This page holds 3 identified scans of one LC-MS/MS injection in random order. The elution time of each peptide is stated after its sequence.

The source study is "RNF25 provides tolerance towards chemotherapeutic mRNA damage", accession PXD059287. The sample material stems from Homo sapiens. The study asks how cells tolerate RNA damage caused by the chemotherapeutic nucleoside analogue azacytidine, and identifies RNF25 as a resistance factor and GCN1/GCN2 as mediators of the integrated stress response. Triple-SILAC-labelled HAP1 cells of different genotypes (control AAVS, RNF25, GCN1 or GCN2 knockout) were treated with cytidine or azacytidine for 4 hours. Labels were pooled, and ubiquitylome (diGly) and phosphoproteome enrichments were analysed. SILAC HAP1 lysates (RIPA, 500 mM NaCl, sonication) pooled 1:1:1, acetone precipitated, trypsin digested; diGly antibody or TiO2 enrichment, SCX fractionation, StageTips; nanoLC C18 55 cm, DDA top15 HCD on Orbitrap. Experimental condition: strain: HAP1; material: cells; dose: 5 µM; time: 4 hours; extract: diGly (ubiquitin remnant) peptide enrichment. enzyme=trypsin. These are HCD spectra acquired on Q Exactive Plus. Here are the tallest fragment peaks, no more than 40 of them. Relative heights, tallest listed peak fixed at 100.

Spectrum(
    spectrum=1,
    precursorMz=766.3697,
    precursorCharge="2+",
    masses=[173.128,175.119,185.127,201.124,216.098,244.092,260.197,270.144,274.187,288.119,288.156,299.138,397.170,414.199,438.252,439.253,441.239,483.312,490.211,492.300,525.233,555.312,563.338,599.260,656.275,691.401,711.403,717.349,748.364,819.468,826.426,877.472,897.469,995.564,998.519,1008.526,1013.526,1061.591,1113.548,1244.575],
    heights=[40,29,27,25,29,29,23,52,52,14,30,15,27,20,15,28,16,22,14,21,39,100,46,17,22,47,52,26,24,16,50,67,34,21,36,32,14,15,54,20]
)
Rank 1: SSLMDTADGVPVSSR(+10) (prob. 99%)
Interpreted peaks:
y1	185.127
y5	555.312
y7	711.403
y8	826.426
y9	897.469
y10	998.519
y11	1113.548
y12	1244.575
b3	288.156
y4-NH3	441.239
b3-H2O	270.144
int. ADG	244.092
int. DTA	288.119
Eluted at 45.7 min

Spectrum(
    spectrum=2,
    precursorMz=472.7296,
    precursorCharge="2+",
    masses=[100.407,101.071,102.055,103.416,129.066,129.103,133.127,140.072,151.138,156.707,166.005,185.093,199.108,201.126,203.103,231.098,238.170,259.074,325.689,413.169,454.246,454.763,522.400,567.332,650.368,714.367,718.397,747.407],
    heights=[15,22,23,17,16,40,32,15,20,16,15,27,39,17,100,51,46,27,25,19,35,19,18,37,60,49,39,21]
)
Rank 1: TEM(ox)LSESK(+4) (prob. 99%)
Interpreted peaks:
y1	151.138
y2	238.170
y4	454.246
y5	567.332
y6	714.367
b2	231.098
y1-H2O	133.127
y6-CH4SO	650.368
a2	203.103
imm(E)	102.055
Eluted at 16.5 min

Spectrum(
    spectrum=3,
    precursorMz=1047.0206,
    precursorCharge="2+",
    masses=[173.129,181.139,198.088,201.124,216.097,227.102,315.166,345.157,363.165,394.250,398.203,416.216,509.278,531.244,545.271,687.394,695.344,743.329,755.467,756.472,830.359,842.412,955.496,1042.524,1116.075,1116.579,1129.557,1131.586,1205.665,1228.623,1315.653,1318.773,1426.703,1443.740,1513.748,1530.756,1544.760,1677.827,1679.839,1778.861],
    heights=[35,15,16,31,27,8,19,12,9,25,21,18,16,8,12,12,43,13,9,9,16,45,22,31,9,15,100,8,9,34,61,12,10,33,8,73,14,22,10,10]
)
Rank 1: TVNTFSQSVSSLFGEDNVR(+6) (prob. 99%)
Interpreted peaks:
y1	181.139
y3	394.250
y4	509.278
y6	695.344
y7	842.412
y8	955.496
y9	1042.524
y10	1129.557
y11	1228.623
y12	1315.653
y14	1530.756
y15	1677.827
y16	1778.861
b2	201.124
b3	315.166
b4	416.216
y13-NH3	1426.703
b4-H2O	398.203
b5-H2O	545.271
a2	173.129
int. NT-H2O	198.088
int. NT	216.097
int. NTF-H2O	345.157
int. NTF	363.165
Eluted at 70.1 min